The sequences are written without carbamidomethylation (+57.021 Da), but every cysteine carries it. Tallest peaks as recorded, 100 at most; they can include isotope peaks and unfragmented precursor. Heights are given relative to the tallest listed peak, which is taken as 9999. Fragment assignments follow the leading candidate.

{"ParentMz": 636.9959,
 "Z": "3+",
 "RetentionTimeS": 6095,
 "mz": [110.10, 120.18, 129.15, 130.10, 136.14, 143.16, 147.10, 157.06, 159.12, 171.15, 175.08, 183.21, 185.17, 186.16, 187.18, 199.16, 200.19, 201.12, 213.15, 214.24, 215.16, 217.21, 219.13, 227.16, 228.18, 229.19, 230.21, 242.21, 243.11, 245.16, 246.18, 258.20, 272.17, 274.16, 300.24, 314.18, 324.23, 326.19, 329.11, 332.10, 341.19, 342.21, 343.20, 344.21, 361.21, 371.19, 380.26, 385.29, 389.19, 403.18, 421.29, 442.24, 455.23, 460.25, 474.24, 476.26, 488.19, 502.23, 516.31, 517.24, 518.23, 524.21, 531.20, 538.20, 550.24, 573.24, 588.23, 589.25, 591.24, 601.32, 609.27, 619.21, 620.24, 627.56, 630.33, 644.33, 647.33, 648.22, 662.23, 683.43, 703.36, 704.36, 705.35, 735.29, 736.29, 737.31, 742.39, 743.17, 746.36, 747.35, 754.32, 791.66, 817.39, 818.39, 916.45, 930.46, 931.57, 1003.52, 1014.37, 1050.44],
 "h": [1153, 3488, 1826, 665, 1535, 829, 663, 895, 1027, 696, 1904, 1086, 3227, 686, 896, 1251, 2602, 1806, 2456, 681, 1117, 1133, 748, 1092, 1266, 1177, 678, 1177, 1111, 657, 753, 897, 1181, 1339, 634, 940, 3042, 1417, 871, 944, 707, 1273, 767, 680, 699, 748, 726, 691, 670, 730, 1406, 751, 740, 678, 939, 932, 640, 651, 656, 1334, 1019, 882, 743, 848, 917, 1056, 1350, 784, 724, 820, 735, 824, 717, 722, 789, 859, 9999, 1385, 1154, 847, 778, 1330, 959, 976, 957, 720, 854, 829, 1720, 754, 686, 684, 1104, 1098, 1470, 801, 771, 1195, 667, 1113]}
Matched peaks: y_1 at 175.08; y_3 at 421.29; y_4 at 550.24; y_5 at 647.33; y_5^2 at 324.23; y_6 at 746.36; y_8 at 916.45; y_9 at 1003.52; y_9^2 at 502.23; b_2 at 242.21; b_3 at 329.11; b_4 at 460.25; b_5 at 591.24; b_6 at 662.23; b_10 at 1050.44; y_1-18 at 157.06; y_3-18 at 403.18; y_5-17 at 630.33; b_4-18 at 442.24; b_9-18^2 at 488.19; b_5-18 or b_11-18^2 at 573.24; immonium F at 120.18; y_5 M+1 at 648.22; y_6 M+1 at 747.35
Assignment: LQSMMAPFSGLVPEVFR
Estimated confidence: high, 98%
Other candidates: nothing close
Formula: C87H137N21O23S2 | Calculated monoisotopic mass: 1907.9638 Da | Precursor mass error: +1.1 ppm | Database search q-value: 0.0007 | Neutral mass: 1907.966 Da | Residues whose order the peaks leave open: L1-Q2, P7-F8, V15-F16

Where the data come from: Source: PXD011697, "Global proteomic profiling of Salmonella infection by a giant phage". Organism(s): Salmonella phage SPN3US. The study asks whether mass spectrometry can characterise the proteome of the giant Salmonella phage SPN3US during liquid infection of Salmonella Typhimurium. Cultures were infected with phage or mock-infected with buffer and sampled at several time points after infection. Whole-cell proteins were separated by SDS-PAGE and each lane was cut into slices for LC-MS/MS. Sample conditions: material: cells; medium: M9CA medium with glucose. The protease used was trypsin. Which instrument? Orbitrap Fusion Lumos. The fragment scans are low resolution (about ±0.5 m/z).